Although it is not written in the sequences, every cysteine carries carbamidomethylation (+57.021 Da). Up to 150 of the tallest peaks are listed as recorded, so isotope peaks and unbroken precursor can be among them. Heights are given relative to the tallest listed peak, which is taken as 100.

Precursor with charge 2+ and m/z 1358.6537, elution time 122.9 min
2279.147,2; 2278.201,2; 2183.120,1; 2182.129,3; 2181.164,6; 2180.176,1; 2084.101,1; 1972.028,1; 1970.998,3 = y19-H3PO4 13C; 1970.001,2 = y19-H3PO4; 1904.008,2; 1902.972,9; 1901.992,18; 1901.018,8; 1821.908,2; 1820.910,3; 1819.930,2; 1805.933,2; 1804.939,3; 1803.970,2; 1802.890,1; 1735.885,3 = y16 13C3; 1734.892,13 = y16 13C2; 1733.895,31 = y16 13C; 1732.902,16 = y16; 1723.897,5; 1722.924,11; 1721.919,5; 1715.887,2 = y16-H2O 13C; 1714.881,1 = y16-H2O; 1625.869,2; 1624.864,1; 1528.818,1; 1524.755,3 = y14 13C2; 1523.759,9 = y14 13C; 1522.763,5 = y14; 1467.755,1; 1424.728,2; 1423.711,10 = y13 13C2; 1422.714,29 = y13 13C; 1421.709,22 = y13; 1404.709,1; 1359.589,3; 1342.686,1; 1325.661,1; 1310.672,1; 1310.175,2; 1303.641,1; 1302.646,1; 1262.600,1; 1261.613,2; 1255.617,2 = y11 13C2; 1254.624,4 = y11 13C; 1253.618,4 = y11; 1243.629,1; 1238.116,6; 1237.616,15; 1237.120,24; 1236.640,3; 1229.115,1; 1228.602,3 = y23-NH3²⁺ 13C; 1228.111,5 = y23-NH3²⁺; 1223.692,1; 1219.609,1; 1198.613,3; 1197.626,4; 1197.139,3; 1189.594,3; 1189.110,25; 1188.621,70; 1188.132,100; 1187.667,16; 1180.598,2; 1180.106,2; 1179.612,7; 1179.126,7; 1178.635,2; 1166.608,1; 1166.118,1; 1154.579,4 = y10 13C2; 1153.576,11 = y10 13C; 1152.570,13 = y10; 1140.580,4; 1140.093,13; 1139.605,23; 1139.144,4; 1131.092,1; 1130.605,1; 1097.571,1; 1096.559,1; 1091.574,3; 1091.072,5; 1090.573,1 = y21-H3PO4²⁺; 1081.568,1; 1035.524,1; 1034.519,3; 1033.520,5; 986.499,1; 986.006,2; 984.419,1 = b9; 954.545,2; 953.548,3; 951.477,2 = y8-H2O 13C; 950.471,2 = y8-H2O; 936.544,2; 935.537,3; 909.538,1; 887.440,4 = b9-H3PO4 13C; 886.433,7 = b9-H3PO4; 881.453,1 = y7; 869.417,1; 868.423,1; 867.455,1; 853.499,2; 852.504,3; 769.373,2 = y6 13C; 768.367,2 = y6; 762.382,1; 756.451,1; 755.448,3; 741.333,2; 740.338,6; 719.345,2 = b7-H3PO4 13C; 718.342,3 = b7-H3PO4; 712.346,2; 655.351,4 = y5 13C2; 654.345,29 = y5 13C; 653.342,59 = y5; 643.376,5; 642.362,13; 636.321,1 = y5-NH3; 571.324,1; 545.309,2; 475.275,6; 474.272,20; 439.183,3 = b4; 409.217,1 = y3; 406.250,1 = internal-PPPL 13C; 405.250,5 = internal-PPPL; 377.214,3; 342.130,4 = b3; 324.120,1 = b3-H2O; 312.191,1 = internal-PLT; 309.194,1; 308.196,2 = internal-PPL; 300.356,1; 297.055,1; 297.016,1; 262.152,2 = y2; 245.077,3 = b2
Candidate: DEPPPLS(ph)PAPLTPATPSSLDPFFSR, 99%
Modified residues: phosphorylation on S7 | Matched intensity: 37% | Bonds covered: 13 of 24 | Order taken from the database: D1-E2, P5-A9, P10-L11, P13-A14, P16-S18, P21-F22, S24-R25

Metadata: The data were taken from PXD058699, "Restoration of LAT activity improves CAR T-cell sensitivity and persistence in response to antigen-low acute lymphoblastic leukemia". Organism: Homo sapiens. Experimental condition: strain: Jurkat (CD22BBz CAR clone) co-incubated with NALM6; material: cells; time: 15 min co-incubation; extract: phosphopeptides (TiO2 and Fe-NTA enrichment); fraction: high pH fraction 11. The proteins underwent trypsin digestion. Setup: Q Exactive HF-X, HCD.